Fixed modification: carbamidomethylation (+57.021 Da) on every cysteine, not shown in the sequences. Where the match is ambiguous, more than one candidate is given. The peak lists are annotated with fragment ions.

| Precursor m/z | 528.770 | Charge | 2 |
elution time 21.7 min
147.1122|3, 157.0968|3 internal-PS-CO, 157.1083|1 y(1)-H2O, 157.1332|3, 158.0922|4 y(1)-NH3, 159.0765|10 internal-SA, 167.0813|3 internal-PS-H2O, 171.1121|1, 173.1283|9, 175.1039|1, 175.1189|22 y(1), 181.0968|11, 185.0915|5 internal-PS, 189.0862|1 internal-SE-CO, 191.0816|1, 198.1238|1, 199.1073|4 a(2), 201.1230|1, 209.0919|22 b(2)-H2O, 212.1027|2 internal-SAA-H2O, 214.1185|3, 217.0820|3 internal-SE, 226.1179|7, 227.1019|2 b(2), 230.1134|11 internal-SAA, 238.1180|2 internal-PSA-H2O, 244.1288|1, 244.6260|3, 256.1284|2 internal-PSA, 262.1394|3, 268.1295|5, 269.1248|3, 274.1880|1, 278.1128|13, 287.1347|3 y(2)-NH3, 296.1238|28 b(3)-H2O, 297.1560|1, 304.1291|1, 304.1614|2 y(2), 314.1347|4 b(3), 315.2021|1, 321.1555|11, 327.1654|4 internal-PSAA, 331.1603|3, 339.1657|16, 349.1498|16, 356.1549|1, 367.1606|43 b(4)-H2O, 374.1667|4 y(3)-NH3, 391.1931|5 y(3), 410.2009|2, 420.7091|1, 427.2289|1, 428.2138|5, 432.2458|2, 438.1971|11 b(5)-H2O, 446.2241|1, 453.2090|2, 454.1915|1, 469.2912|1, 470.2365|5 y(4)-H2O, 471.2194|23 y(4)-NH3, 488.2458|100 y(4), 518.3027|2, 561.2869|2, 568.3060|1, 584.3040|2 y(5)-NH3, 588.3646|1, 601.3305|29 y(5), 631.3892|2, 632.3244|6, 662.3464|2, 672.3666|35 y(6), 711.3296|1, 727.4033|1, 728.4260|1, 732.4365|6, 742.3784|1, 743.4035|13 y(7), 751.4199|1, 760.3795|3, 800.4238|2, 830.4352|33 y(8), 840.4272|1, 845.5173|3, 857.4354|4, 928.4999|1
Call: EPSAAIPSER
Confidence in the match: 99%
Mods: none | Monoisotopic mass: 1055.5247 Da | Share of listed intensity explained: 71% | Backbone bonds with an ion: 8 of 9 | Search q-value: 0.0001 | Measured neutral mass: 1055.525 Da

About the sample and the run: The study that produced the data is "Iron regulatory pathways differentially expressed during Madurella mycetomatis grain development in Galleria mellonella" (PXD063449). Species: Madurella mycetomatis. Recorded for this sample: strain: MM55; material: mycelia; treatment: iron limitation; time: 7 days; medium: iron-deplete yeast nitrogen base with glucose and glutamine, pH 6.5; extract: SDS lysate, FASP tryptic digest. Proteolytic enzyme: trypsin. Instrument = Q Exactive; fragmentation = HCD.